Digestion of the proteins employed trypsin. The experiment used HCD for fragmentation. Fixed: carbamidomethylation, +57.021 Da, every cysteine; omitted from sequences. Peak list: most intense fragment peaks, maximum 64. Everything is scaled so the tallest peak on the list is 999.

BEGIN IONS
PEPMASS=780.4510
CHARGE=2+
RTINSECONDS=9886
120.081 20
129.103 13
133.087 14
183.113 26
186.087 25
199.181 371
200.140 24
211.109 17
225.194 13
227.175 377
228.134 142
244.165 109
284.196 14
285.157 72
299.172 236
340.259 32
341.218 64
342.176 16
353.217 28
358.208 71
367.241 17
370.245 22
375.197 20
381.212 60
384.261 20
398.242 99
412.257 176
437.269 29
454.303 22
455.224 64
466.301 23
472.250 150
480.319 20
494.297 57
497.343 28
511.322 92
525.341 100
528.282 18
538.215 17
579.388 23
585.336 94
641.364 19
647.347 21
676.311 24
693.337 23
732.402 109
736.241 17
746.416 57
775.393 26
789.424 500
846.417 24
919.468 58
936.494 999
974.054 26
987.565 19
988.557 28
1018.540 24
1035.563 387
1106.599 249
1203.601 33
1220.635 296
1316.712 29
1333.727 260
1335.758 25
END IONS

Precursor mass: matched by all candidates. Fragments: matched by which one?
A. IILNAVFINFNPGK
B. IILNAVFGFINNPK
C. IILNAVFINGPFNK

B (IILNAVFGFINNPK). b and y ions matched to peaks: 10 for A, 15 for B and 10 for C.

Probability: 0.99
Ion assignments: {"immonium F": 120.081, "y1-H2O": 129.103, "int. NA": 186.087, "a2": 199.181, "int. LN-CO": 200.140, "b2": 227.175, "int. LN": 228.134, "y2": 244.165, "int. NAV": 285.157, "int. LNA": 299.172, "b3": 340.259, "int. ILN": 341.218, "int. INN": 342.176, "y3": 358.208, "int. LNAV": 398.242, "int. ILNA": 412.257, "b4": 454.303, "y4-NH3": 455.224, "y4": 472.250, "a5": 497.343, "b5": 525.341, "y5": 585.336, "y6": 732.402, "y7": 789.424, "y8-NH3": 919.468, "y8": 936.494, "y9-NH3": 1018.540, "y9": 1035.563, "y10": 1106.599, "y11": 1220.635, "y12": 1333.727}